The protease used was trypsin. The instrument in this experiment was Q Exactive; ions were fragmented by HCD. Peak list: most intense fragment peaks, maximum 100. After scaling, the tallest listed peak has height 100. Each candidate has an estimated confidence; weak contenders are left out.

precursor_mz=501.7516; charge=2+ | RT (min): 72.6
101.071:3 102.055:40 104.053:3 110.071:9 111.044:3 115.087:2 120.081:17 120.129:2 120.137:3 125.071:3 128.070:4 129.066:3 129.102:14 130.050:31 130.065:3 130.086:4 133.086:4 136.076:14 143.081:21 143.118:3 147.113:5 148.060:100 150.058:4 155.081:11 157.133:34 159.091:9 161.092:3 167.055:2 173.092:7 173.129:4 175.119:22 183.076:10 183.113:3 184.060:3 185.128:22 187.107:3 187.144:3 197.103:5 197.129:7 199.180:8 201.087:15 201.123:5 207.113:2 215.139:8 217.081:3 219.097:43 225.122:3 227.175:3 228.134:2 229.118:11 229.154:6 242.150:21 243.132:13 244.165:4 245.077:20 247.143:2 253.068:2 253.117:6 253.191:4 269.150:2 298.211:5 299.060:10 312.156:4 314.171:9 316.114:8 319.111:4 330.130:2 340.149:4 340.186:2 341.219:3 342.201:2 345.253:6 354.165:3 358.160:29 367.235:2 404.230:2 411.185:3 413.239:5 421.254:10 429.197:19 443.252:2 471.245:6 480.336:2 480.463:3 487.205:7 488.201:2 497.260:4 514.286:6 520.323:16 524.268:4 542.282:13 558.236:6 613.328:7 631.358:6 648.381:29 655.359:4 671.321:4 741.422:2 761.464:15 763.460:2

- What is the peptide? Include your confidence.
  ALIDEIEAE
How sure: 0.99

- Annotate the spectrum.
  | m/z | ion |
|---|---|
| 102.055 | imm E |
| 130.050 | y1-H2O |
| 148.060 | y1 |
| 157.133 | a2 |
| 185.128 | b2 |
| 201.087 | y2-H2O |
| 219.097 | y2 |
| 298.211 | b3 |
| 314.171 | internal IEA |
| 330.130 | y3-H2O |
| 340.149 | internal IDE-H2O |
| 342.201 | internal LID |
| 358.160 | internal IDE |
| 413.239 | b4 |
| 471.245 | internal LIDE |
| 487.205 | internal DEIE |
| 514.286 | a5 |
| 524.268 | b5-H2O |
| 542.282 | b5 |
| 655.359 | b6 |

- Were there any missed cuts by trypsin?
  No.

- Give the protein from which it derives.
  DNA-directed RNA polymerases I and III subunit RPAC1 (Polr1C, Q9VMX3), residues 325 to 333.